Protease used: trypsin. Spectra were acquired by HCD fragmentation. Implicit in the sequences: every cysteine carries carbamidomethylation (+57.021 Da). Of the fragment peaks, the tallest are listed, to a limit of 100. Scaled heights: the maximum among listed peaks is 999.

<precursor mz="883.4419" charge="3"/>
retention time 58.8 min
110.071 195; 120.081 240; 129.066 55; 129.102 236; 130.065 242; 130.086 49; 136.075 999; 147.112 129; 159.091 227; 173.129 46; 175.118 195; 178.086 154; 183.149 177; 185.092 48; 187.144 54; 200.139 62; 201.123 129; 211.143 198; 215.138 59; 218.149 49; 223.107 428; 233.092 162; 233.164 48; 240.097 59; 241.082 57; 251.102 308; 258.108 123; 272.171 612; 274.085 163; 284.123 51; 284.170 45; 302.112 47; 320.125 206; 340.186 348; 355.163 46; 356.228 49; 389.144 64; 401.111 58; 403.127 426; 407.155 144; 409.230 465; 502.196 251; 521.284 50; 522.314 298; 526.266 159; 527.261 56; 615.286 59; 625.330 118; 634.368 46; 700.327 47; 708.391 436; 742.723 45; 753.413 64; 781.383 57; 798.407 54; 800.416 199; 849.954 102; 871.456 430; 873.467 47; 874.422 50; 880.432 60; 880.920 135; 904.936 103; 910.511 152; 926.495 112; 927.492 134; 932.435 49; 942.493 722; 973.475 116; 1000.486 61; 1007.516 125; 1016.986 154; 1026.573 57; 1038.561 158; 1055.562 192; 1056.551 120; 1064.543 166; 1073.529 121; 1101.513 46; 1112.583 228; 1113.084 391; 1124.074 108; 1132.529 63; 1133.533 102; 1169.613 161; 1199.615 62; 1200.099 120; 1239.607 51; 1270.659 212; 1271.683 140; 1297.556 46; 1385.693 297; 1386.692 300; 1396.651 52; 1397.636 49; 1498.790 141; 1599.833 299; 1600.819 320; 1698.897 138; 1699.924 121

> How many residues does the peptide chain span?
22 amino acid residues.

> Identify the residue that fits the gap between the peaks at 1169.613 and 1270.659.
Gap of 101.046 observed, consistent with residue mass 101.048 for threonine (T).

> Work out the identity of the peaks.
y1+ +R = 175.118, y2+ +P = 272.171, y3+ +H = 409.230, y4+ +L = 522.314, y5+ +W = 708.391, y6+ +Y = 871.456, y7+ +A = 942.493, y8+ +I = 1055.562, y9+ +N = 1169.613, y10+ +T = 1270.659, y11+ +D = 1385.693, y12+ +L = 1498.790, y13+ +T = 1599.833, y13++ = 800.416, y14+ +V = 1698.897, y14++ = 849.954, y16++ +EW = 1007.516, y18++ +PL = 1112.583, y20++ +SS = 1199.615, b2+ +YS = 251.102, y8-NH3+ = 1038.561, b2-H2O+ = 233.092, b3-H2O+ = 320.125, b4-H2O+ = 407.155, b10-H2O+ = 1132.529, a2+ = 223.107, int. VT-CO = 173.129, int. PL-CO = 183.149, int. SP = 185.092, int. TL-CO = 187.144, int. VT = 201.123, int. PL = 211.143, int. TL = 215.138, int. PLE = 340.186, int. PLEW = 526.266, int. PLEWV = 625.330, imm H = 110.071, imm Y = 136.075, imm W = 159.091, y18++ 13C = 1113.084, y11+ 13C = 1386.692

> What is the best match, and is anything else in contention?
YSSSPLEWVTLDTNIAYWLHPR (confident, 99%)

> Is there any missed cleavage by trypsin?
None present.

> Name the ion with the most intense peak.
m/z 136.075 is labelled imm Y, which refers to the immonium ion of tyrosine.

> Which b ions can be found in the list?
b2.

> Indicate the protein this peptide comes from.
Protein O-mannosyl-transferase 1 (POMT1, Q9Y6A1), residues 565 to 586.